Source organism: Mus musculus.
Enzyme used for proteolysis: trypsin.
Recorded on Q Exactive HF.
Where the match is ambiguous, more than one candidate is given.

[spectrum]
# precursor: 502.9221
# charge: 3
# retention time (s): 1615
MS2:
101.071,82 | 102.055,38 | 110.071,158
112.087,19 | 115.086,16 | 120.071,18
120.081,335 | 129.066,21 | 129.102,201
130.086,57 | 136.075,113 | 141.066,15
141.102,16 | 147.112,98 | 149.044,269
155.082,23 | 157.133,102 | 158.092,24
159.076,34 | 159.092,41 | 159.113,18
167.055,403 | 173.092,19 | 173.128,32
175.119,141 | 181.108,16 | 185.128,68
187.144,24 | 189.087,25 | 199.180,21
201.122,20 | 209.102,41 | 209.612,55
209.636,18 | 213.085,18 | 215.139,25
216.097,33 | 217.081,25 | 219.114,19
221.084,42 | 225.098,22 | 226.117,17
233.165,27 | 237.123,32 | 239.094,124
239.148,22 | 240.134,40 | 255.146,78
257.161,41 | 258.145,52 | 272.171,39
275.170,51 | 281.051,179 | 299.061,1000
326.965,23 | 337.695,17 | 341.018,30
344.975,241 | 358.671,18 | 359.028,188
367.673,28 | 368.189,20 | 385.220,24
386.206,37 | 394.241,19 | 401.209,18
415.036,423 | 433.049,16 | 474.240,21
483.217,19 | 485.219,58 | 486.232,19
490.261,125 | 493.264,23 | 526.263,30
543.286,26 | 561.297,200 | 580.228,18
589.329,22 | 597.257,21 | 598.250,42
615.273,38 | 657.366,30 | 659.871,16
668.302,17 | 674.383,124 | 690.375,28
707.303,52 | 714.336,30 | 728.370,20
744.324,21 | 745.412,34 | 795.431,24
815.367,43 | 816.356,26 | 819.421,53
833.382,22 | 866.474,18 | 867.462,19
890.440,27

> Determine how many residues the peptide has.
Its length is 13 residues.

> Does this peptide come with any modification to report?
No, none.

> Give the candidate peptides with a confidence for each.
QKQDDFALASQQK
How sure: very high, 99%

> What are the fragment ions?
120.081 -> b2-H2O 2+; 129.102 -> y1-H2O; 561.297 -> y5; 490.261 -> y4; 674.383 -> y6; 147.112 -> y1; 101.071 -> a1; 130.086 -> y1-NH3; 258.145 -> y2-NH3; 275.170 -> y2; 815.367 -> b7-H2O; 598.250 -> b5-NH3; 257.161 -> b2; 240.134 -> b2-NH3; 615.273 -> b5; 386.206 -> y3-NH3; 745.412 -> y7; 237.123 -> y4-NH3 2+; 543.286 -> y5-H2O; 816.356 -> b7-NH3; 385.220 -> b3; 833.382 -> b7; 239.148 -> b2-H2O; 744.324 -> b6-H2O; 597.257 -> b5-H2O; 368.189 -> b3-NH3; 483.217 -> b4-NH3; 337.695 -> y6 2+